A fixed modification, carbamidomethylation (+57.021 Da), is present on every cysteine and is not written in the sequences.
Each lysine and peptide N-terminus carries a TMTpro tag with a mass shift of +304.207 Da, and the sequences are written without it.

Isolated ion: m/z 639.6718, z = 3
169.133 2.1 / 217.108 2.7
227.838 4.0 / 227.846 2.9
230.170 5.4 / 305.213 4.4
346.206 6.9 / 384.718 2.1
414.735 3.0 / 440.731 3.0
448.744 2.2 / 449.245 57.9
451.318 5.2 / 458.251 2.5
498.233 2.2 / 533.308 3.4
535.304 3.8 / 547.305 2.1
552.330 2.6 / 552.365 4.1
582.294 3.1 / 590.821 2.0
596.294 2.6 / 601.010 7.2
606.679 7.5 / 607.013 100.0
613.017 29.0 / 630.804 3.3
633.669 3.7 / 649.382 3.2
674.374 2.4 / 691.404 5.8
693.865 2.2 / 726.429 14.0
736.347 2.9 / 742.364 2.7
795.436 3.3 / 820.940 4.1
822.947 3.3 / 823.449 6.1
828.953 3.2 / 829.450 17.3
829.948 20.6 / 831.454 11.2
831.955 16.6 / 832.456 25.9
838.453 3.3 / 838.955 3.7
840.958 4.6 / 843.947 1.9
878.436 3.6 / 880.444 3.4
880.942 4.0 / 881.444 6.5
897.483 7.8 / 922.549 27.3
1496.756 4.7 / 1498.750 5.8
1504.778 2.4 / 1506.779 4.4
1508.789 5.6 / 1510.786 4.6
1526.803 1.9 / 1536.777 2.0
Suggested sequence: TERHS(+79.97)PVSSTK (99%)
Modified residues: phosphorylation on S5
Precursor mass error: -4.1 ppm
Explained intensity: 49%
Cleavages seen: 7 of 10
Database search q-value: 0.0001
Source protein: Ankyrin-2 (ANK2, Q01484)
Residues: 1887-1897
Precursor neutral mass: 1915.994 Da
Residues the ladder does not order: T1-E2, P6-V7
Fragment assignments: whole tag (305.213); b3 2+ (346.206); b4 2+ (414.735); b5-H3PO4 2+ (449.245); y1 (451.318); b5 2+ (498.233); b2 (535.304); b7-H3PO4 2+ (547.305); y2 (552.365); b8-H3PO4 2+ (590.821); b7 2+ (596.294); parent-H3PO4 3+ (607.013); b8-H2O 2+ (630.804); parent-H2O 3+ (633.669); b3-NH3 (674.374); b3 (691.404); y4 (726.429); b5-H3PO4 (897.483); y6 (922.549)

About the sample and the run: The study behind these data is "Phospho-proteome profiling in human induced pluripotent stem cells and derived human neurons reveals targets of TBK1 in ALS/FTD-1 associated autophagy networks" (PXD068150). The biological material was derived from Homo sapiens. Sample details: method: TMTpro 18-plex, Orbitrap HCD MS2. Digestion enzyme: trypsin. Fragment ions were generated by HCD.